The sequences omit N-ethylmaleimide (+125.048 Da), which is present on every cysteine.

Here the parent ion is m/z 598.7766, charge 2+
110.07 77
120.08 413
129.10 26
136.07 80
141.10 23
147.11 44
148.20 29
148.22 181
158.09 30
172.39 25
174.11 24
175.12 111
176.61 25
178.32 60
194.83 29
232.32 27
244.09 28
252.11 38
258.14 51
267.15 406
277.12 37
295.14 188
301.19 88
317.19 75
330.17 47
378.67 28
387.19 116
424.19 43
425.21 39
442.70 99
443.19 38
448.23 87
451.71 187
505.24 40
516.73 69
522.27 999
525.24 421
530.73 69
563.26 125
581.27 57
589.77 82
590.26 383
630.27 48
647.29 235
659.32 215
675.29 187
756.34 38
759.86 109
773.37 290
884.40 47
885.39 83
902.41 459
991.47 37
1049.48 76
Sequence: FFENHPSYR
Certainty: 0.99
Modified residues: none | Elemental formula: C56H73N15O15 | Precursor mass error: -2.0 ppm | Explained intensity: 81%
Peak identities:
110.07 imm H
120.08 imm F
136.07 imm Y
158.09 y1-NH3
175.12 y1
244.09 int(EN)
267.15 a2
277.12 int(FE)
295.14 b2
330.17 y5++
378.67 y6-NH3++
387.19 y6++
424.19 b3
442.70 y7-H2O++
443.19 y7-NH3++
451.71 y7++
505.24 y4-NH3
516.73 y8-NH3++
522.27 y4
525.24 y8++
589.77 p-H2O++
590.26 p-NH3++
647.29 a5
659.32 y5
675.29 b5
756.34 y6-NH3
773.37 y6
884.40 y7-H2O
885.39 y7-NH3
902.41 y7
1049.48 y8

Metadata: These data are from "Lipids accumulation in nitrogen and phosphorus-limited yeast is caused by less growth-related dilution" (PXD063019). Organisms in this study: Yarrowia lipolytica and Rhodotorula toruloides. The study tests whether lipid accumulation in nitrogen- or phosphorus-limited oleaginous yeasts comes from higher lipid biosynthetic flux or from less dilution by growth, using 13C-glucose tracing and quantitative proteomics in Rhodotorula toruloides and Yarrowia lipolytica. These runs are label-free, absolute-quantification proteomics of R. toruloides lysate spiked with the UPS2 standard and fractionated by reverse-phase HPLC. Sample details: strain: IFO0880; material: cells; method: label-free data-dependent acquisition, Orbitrap Fusion Lumos. Digestion was done with trypsin. Fragmentation used: HCD.